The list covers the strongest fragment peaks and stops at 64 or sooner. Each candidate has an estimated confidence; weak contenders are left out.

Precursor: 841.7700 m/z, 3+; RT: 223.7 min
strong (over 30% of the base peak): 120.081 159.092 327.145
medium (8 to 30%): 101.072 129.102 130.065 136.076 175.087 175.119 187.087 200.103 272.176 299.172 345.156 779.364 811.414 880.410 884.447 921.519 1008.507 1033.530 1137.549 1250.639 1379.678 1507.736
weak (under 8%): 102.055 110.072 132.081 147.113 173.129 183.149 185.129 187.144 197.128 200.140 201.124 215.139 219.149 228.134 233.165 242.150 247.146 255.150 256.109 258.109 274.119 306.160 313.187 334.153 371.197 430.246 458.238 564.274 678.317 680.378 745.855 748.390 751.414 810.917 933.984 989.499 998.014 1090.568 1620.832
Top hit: ASWIAQVFLQELEKTTNNSTSR (99%)
Modified residues: none
Formula: C110H175N31O37
Calculated monoisotopic mass: 2522.2765 Da
Mass error: +4.6 ppm
Explained intensity: 73%
Bond coverage: 16 of 21
Protein: Tetratricopeptide repeat protein 7A (TTC7A, Q9ULT0)
Residues: 203-224
Protein's organism: Homo sapiens
Peak annotations:
101.072,immonium Q
102.055,immonium E
120.081,immonium F
159.092,immonium W
175.119,y1
185.129,int IA
200.103,int AQ
200.140,int QV-CO
219.149,int VF-CO
228.134,int QV
242.150,int LQ
247.146,int VF
256.109,int SW-H2O
258.109,int QE
274.119,int SW
299.172,int AQV
313.187,int IAQ
327.145,b3-H2O
345.156,b3
430.246,a4
458.238,b4
564.274,y5
678.317,y6
745.855,y13-NH3(2+)
779.364,y7
810.917,y14(2+)
811.414,y14(2+) M+1
880.410,y8
884.447,y15(2+)
933.984,y16(2+)
989.499,y17-NH3(2+)
998.014,y17(2+)
1008.507,y9
1033.530,y18(2+)
1137.549,y10
1250.639,y11
1379.678,y12
1507.736,y13
1620.832,y14

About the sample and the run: Species: Homo sapiens. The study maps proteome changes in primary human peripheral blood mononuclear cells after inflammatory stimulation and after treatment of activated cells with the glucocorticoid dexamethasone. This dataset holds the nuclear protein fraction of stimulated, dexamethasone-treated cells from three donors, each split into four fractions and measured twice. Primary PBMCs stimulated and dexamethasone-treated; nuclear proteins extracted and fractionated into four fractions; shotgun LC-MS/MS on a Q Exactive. Recorded for this sample: material: peripheral blood mononuclear cells; treatment: inflammatory stimulation plus dexamethasone; extract: nuclear proteins; method: Q Exactive LC-MS/MS. Protease used: trypsin. The fragmentation method was HCD.